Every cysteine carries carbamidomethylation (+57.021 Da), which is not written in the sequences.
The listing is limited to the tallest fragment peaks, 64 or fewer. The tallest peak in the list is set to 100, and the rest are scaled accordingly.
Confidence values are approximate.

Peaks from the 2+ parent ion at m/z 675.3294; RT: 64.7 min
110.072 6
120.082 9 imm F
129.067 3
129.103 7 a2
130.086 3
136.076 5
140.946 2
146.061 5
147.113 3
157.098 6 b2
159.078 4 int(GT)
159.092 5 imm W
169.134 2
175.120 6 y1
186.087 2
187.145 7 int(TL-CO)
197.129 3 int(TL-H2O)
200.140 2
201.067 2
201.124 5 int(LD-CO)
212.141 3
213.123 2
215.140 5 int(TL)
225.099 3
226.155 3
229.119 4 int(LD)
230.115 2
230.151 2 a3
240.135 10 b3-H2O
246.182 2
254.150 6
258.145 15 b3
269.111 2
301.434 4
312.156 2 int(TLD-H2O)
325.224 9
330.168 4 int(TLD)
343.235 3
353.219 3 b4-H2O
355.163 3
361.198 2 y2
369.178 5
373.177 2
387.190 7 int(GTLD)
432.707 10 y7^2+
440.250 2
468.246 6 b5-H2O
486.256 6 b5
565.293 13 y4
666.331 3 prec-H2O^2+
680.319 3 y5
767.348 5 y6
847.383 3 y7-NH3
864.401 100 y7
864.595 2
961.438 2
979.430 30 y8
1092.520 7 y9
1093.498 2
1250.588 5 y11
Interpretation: VGTLDPSDGFWR, probability 99%
Formula: C61H88N16O19; Precursor mass error: +2.3 ppm; Explained intensity: 76%; Cleavages seen: 10 of 11; Observed mass: 1348.644 Da

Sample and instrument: Sample: Danio rerio. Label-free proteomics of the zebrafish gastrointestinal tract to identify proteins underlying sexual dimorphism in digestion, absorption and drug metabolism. GI tract homogenized in 1% SDS with sonication; proteins run ~2 cm into 12% SDS-PAGE, in-gel reduction, alkylation and trypsin digestion; peptides extracted with formic acid/acetonitrile; label-free LC-MS/MS on Q Exactive HF. The sample: material: gastrointestinal tract. Enzymatic digestion was performed using trypsin. Instrument: Q Exactive HF, HCD.